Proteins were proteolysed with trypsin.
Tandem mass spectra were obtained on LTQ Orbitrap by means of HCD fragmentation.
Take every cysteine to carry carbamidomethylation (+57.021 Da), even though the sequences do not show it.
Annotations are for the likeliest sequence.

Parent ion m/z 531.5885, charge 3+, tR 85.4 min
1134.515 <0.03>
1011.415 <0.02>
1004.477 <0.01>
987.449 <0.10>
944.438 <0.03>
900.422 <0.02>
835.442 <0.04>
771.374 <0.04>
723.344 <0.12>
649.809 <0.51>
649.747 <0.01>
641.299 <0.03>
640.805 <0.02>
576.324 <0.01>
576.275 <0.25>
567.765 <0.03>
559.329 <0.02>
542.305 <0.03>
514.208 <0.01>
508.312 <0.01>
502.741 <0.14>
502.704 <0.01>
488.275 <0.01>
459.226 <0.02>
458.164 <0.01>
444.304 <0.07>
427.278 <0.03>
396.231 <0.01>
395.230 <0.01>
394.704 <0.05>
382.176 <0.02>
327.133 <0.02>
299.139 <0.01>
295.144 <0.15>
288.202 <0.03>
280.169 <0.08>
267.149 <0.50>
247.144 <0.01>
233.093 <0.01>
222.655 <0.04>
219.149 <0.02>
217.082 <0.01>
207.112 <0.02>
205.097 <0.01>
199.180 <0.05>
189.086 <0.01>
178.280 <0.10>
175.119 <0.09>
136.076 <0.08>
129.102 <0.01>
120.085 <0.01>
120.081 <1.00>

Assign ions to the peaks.
175.119 = y1 +R; 288.202 = y2 +L; 444.304 = y3 +R; 222.655 = y3(2+); 559.329 = y4 +D; 280.169 = y4(2+); 394.704 = y6(2+) +ND; 459.226 = y7(2+) +E; 1004.477 = y8 +S; 502.741 = y8(2+); 576.275 = y9(2+) +F; 649.809 = y10(2+) +F; 723.344 = y11(2+) +F; 295.144 = b2 +FF; 427.278 = y3-NH3; 542.305 = y4-NH3; 771.374 = y6-NH3; 900.422 = y7-NH3; 987.449 = y8-NH3; 1134.515 = y9-NH3; 567.765 = y9-NH3(2+); 640.805 = y10-H2O(2+); 641.299 = y10-NH3(2+); 267.149 = a2; 189.086 = int. SE-CO; 217.082 = int. SE; 382.176 = int. FFS; 120.081 = Imm-F

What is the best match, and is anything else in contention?
FFFFSENDDRLR
Probability correct: 99%
Alternatives: none found

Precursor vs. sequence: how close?
The calculated m/z is 531.5879, so the error is +1.1 ppm.